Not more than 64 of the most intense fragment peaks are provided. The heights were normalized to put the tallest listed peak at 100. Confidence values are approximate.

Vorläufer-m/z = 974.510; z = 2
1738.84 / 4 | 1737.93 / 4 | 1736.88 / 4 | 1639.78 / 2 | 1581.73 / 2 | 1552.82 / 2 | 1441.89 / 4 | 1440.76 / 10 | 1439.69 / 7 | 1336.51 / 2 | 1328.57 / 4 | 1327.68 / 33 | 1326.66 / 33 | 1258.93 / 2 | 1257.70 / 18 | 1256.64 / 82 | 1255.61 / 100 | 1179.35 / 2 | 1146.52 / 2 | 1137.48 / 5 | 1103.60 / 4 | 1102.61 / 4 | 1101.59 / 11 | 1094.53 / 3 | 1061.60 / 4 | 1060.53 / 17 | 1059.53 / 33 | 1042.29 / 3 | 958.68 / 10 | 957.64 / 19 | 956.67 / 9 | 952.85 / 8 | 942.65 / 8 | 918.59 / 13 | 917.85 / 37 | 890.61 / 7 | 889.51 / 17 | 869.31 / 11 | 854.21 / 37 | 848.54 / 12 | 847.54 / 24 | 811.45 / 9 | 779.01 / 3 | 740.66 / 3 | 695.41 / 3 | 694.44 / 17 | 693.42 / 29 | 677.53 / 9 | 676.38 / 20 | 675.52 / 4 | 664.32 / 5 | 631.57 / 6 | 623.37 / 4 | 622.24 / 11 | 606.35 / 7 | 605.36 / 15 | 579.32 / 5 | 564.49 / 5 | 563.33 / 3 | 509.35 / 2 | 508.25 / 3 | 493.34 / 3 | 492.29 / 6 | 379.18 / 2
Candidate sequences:
1. NPPSLLAPVPDPVNSTSSR [0.99]
Calculated monoisotopic mass: 1947.0062 Da
Intensity explained: 73%
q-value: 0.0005
Taxon: Homo sapiens
Measured neutral mass: 1947.005 Da
Stretches of unproven order: P8-V9, P10-D11, P12-R19
Ion assignments:
m/z 379.18: b4-NH3
m/z 492.29: b5-NH3
m/z 605.36: b6-NH3
m/z 606.35: b6-NH3 13C
m/z 622.24: b6
m/z 623.37: b6 13C
m/z 675.52: b7-H2O
m/z 676.38: b7-NH3
m/z 677.53: b7-NH3 13C
m/z 693.42: b7
m/z 694.44: b7 13C
m/z 811.45: y16-H2O^2+
m/z 847.54: y8
m/z 848.54: y8 13C
m/z 869.31: y17^2+
m/z 889.51: b9
m/z 890.61: b9 13C
m/z 917.85: y18^2+
m/z 1059.53: y10
m/z 1060.53: y10 13C
m/z 1101.59: b11
m/z 1102.61: b11 13C
m/z 1255.61: y12
m/z 1256.64: y12 13C
m/z 1326.66: y13
m/z 1327.68: y13 13C
m/z 1439.69: y14
m/z 1552.82: y15
m/z 1581.73: b16-H2O
m/z 1639.78: y16
m/z 1736.88: y17
m/z 1737.93: y17 13C

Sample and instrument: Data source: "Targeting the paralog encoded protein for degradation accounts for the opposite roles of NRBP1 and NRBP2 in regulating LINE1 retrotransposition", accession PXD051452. Sample: Homo sapiens. Digested with trypsin. Fragment m/z values are accurate only to about 0.5.